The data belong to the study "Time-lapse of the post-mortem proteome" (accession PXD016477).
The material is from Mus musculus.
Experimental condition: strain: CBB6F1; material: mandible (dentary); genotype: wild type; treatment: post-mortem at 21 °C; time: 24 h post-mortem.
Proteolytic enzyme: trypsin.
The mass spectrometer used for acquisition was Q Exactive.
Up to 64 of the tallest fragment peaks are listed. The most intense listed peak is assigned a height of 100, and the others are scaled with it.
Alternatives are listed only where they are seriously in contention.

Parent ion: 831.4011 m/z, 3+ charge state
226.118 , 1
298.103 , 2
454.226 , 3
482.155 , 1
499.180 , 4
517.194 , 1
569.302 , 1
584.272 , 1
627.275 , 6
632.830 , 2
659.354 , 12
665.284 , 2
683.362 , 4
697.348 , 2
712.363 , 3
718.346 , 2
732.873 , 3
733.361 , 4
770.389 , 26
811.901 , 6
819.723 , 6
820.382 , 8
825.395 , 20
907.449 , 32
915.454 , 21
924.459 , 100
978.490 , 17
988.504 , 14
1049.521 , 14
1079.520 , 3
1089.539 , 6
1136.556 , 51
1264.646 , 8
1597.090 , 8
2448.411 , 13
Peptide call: QGESDKPQGTAEKSAAHSNLGHSR
How sure: 0.99
Modified residues: none; Calculated monoisotopic mass: 2491.1800 Da; Error: +0.6 ppm; Matched intensity: 84%; Cleavages seen: 13 of 23; From protein: Dentin sialophosphoprotein (Dspp, P97399); Species: Mus musculus; Residues the ladder does not order: Q1-E3, S4-D5, P7-Q8, G9-T10, N19-R24
Marked peaks:
mz,ion
683.36,y6+
770.39,y7+
907.45,y8+
454.23,y8++
978.49,y9+
1049.52,y10+
1136.56,y11+
1264.65,y12+
632.83,y12++
697.35,y13++
732.87,y14++
811.90,y16++
924.46,y18++
988.50,y19++
1089.54,y21++
517.19,b5+
915.45,y18-H2O++
298.10,b3-NH3+
499.18,b5-H2O+
627.28,b6-H2O+
825.40,precursor-H2O+++
226.12,internal PQ
584.27,internal PQGTAE